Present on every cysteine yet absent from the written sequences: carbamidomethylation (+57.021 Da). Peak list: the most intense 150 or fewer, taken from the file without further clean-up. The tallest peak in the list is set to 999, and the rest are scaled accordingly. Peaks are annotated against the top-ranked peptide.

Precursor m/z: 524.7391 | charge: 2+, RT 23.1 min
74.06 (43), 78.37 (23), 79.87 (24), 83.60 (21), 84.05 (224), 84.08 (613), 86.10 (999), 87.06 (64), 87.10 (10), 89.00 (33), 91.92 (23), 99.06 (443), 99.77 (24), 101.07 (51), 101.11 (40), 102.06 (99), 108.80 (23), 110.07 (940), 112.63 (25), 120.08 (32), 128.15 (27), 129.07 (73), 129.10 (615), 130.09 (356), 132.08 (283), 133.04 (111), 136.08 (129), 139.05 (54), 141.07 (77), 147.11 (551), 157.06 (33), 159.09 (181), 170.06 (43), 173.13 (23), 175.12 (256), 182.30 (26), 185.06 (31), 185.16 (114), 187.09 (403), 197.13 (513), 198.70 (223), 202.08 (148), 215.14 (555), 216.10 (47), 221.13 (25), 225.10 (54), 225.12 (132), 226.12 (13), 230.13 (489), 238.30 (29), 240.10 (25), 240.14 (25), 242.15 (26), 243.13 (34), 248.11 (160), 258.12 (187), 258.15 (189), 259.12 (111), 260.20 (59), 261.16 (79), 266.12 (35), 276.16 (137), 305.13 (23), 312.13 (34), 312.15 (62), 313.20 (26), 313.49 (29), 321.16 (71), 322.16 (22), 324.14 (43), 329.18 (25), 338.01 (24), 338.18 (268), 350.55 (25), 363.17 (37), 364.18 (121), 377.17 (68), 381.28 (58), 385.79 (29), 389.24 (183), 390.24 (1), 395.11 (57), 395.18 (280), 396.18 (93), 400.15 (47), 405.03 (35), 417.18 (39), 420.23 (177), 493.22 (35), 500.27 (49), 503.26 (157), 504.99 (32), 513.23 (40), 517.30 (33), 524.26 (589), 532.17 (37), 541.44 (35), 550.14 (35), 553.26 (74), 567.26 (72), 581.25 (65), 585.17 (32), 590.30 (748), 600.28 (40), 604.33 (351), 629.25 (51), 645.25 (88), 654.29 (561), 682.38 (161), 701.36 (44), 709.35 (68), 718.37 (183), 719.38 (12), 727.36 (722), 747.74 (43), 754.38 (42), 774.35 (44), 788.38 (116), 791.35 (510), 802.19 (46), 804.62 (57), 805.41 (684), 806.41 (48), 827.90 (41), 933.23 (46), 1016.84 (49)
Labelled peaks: 147.11 -> y1 +K, 260.20 -> y2 +L, 420.23 -> y3 +C, 567.26 -> y4 +M(+15.99), 654.29 -> y5 +S, 791.35 -> y6 +H, 258.12 -> b2 +AW, 395.18 -> b3 +H, 629.25 -> b5 +SM(+15.99), 129.10 -> y1-18, 130.09 -> y1-17, 503.26 -> y4-64, 590.30 -> y5-64, 727.36 -> y6-64, 377.17 -> b3-18, 230.13 -> a2, 395.11 -> internal SM(+15.99)C, 532.17 -> internal HSM(+15.99)C, 84.08 -> K-17 immonium, 86.10 -> L/I immonium, 101.11 -> K immonium, 110.07 -> H immonium, 133.04 -> C(cam) immonium, 159.09 -> W immonium, 87.10 -> L/I immonium+i, 396.18 -> b3+i
Possible sequences: {"AWHSM(+15.99)CLK": 0.99}
Mods: oxidation on M5
Taxon: Schistosoma mansoni

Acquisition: Species sampled: Schistosoma mansoni. Digest: trypsin.